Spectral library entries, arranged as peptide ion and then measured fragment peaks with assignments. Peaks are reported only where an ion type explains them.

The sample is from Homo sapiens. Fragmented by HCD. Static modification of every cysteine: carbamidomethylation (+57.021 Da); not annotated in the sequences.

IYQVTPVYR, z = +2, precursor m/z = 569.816
136.0757 100 Y immonium
158.0927 5 y1-NH3
169.1336 7 internal PV-CO
175.1189 24 y1
197.1288 7 internal PV
200.1392 7 internal QV-CO
228.1340 4 internal QV
249.1595 63 a2
267.6550 10 y4++
277.1550 14 b2
292.1291 23 internal YQ
321.1550 9 y2-NH3
338.1817 9 y2
391.1977 3 internal YQV
405.2133 11 b3
422.7366 14 y7-H2O++
437.2511 7 y3
517.2773 11 y4-NH3
534.3035 55 y4
618.3286 3 y5-NH3
635.3501 49 y5
734.4197 54 y6
844.4634 5 y7-H2O
845.4569 15 y7-NH3
862.4780 31 y7
1025.5465 3 y8
Chance of being right: 99%

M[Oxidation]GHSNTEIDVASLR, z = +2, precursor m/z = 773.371
110.0715 44 H immonium
175.1189 22 y1
195.0876 4 internal GH
225.0982 13 internal HS
278.1245 26 b3-CH4SO
324.1118 17 b3-H2O
342.1229 51 b3
365.1548 9 b4-CH4SO
375.2341 14 y3
401.1599 8 a4
429.1542 24 b4
446.2714 18 y4
479.1978 8 b5-CH4SO
525.1898 10 b5-H2O
543.1955 17 b5
545.3406 100 y5
580.2488 4 b6-CH4SO
626.2319 20 b6-H2O
644.2460 15 b6
660.3681 26 y6
662.3378 30 y12-H2O++
671.3410 72 y12++
699.8524 8 y13++
709.2886 36 b7-CH4SO
741.3688 84 prec-CH4SO++
756.2614 17 b7-NH3
764.3638 40 prec-H2O++
764.8629 50 prec-NH3++
902.4939 26 y8
1001.3973 9 b9
1003.5401 32 y9
1117.5809 44 y10
1186.6062 5 y11-H2O
1187.5940 9 y11-NH3
1204.6178 89 y11
Chance of being right: 99%